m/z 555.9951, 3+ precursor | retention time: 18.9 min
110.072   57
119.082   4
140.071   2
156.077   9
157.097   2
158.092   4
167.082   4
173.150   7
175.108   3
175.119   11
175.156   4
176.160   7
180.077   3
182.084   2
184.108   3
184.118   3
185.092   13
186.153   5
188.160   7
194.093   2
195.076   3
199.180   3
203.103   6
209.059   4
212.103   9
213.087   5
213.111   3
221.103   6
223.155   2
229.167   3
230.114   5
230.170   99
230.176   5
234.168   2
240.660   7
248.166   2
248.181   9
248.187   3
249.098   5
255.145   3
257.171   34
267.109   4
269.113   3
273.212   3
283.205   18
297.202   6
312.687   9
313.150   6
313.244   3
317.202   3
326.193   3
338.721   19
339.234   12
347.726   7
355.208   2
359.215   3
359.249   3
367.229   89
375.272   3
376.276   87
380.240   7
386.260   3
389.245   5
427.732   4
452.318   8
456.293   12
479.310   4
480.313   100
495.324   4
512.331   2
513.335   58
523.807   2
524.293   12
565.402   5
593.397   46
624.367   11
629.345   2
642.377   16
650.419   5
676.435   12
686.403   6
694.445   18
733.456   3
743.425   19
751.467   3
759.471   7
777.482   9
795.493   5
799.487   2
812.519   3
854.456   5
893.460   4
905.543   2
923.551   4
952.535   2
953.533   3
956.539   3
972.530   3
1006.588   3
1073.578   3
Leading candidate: [+229.1629]-HLITTQTEHK[+229.1629], probability 0.99
Mods: a TMT 6/10/11-plex tag on the N-terminus and a TMT 6/10/11-plex tag on K10; Molecular formula: C68[13C]8H126N18[15N]2O21; Mass error: +1.2 ppm; Matched intensity: 76%
Matched peaks:
- 110.072: H immonium
- 175.108: int TT-28
- 184.118: b1^2
- 185.092: int TT-18
- 203.103: int TT
- 212.103: int TQ-18
- 230.114: int TQ
- 230.170: cleaved tag
- 240.660: b2^2
- 249.098: int EH-18
- 257.171: y2^2
- 267.109: int EH
- 297.202: b3^2
- 312.687: y3-18^2
- 338.721: b4-18^2
- 339.234: a1
- 347.726: b4^2
- 359.249: y1-17
- 367.229: b1
- 376.276: y1
- 389.245: b5-18^2
- 427.732: y5-17^2
- 452.318: a2
- 480.313: b2
- 495.324: y2-18
- 513.335: y2
- 565.402: a3
- 593.397: b3
- 624.367: y3-18
- 642.377: y3
- 676.435: b4-18
- 694.445: b4
- 743.425: y4
- 777.482: b5-18
- 795.493: b5
- 854.456: y5-17
- 905.543: b6-18
- 923.551: b6
- 972.530: y6
- 1006.588: b7-18
- 1073.578: y7

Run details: Organism(s): Homo sapiens. Sample conditions: run type: fraction series; material: cells; fraction: 5. Proteins were digested with trypsin. MS2 spectra: HCD, acquired on Q Exactive HF.